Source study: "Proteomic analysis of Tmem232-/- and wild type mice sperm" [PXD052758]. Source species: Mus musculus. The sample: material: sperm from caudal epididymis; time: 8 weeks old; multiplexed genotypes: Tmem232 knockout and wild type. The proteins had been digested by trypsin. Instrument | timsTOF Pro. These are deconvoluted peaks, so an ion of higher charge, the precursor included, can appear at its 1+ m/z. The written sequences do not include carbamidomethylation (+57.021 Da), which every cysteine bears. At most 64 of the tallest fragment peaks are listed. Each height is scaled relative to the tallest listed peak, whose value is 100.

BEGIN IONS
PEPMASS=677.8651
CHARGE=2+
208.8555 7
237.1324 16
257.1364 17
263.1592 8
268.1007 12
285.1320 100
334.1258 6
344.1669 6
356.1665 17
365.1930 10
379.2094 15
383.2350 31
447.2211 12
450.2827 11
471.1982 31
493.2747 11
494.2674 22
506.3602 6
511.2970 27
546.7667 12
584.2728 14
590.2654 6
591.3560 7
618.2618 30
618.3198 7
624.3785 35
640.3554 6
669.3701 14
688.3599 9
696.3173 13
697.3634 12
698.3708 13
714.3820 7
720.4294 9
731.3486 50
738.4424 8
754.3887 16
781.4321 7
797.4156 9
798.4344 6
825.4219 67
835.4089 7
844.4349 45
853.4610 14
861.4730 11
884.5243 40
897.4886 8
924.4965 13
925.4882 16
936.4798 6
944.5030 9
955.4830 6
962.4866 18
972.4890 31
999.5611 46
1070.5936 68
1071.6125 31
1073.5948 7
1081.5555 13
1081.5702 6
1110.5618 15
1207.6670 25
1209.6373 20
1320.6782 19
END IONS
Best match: FHADFLLQHVK [99%]
Modifications: none; Calculated monoisotopic mass: 1353.7194 Da; Explained intensity: 59%; Species: Mus musculus
Identified fragments: 285.1320 b2 | 1070.5936 y9 | 731.3486 b6 | 999.5611 y8 | 844.4349 b7 | 884.5243 y7 | 624.3785 y5 | 471.1982 b4 | 972.4890 b8 | 383.2350 y3 | 618.2618 b5 | 511.2970 y4 | 1207.6670 y10 | 494.2674 y4-NH3 | 356.1665 b3 | 257.1364 a2 | 237.1324 internal-HV | 379.2094 internal-LQH | 447.2211 internal-ADFL | 546.7667 b9-NH3++ | 365.1930 internal-QHV | 720.4294 y6-NH3 | 590.2654 a5 | 955.4830 b8-NH3